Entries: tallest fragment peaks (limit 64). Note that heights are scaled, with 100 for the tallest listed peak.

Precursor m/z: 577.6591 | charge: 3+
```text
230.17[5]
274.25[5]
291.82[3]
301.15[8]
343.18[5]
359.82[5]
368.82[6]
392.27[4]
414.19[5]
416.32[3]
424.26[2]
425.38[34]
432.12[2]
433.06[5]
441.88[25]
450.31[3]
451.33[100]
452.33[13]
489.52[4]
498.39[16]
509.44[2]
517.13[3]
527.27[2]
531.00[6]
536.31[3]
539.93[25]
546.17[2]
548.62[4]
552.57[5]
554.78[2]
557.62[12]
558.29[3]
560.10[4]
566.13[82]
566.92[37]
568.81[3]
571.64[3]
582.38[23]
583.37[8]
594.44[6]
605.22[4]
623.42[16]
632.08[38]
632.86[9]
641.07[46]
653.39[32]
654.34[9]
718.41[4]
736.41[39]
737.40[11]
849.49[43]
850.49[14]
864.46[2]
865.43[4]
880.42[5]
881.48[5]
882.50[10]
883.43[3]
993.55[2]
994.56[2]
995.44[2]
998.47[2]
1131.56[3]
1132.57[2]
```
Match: (+304.21)-SSGSLLNN(+0.98)AMK(+304.21) (70%) or (+304.21)-SSGSLLN(+0.98)NAMK(+304.21) (25%)
The peaks do not settle the modification site.
Peak labels (best match):
y2 2+ 291.82
b5 2+ 368.82
b1 392.27
b6 2+ 425.38
y5 2+ 441.88
y1 451.33
y1 isotope 452.33
y6 2+ 498.39
b3 536.31
b8 2+ 539.93
y7 2+ 554.78
y2 582.38
y2 isotope 583.37
b4 623.42
b10-H2O 2+ 632.08
b10 2+ 641.07
y3 653.39
y3 isotope 654.34
b5-H2O 718.41
b5 736.41
b5 isotope 737.40
b6 849.49
b6 isotope 850.49
y5-NH3 865.43
y5 882.50
y5 isotope 883.43
b9-H2O 1131.56

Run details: The analysed material came from Rattus norvegicus. The sample: strain: Sprague Dawley; material: supraoptic nucleus (neuronal cell bodies); group: treatments mixed within TMT plex: control and 48 h water deprivation; fraction: 12. Protease for the digest: trypsin. Setup: Orbitrap Fusion Lumos, CID. Fragment tolerance: 0.5 m/z.